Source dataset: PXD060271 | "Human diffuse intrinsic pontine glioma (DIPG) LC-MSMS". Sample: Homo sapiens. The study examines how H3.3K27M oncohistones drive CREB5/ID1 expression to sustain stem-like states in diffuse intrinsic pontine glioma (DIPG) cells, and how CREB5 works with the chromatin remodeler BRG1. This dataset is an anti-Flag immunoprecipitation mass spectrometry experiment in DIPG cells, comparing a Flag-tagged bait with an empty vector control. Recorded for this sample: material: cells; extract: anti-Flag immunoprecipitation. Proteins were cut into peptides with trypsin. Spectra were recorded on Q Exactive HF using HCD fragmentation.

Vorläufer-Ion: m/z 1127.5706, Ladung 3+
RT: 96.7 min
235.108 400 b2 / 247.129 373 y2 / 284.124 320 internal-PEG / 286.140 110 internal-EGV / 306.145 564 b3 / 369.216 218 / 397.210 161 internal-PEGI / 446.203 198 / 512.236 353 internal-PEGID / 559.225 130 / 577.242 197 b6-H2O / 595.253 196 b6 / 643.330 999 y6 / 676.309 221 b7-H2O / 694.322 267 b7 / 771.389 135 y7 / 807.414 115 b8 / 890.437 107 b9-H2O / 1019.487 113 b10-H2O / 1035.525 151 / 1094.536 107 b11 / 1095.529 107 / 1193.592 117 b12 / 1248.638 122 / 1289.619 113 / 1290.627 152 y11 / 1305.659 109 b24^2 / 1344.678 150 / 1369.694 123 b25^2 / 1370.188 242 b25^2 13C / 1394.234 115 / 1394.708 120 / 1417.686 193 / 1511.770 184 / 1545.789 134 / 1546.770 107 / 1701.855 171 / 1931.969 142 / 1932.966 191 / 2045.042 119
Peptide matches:
* SFAMSAVITEGVKPTLSELEKFEDQPEGIDL (good)
Precursor mass error: +4.6 ppm
Cleavages seen: 11 of 30
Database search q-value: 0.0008
Protein: Transcription elongation factor SPT5 (SUPT5H, O00267)
Location: 375-405
Organism: Homo sapiens
Measured neutral mass: 3379.690 Da
Order not shown by the fragments: S1-F2, M4-A6, T9-G11, K13-E20, K21-D24, P26-I29, D30-L31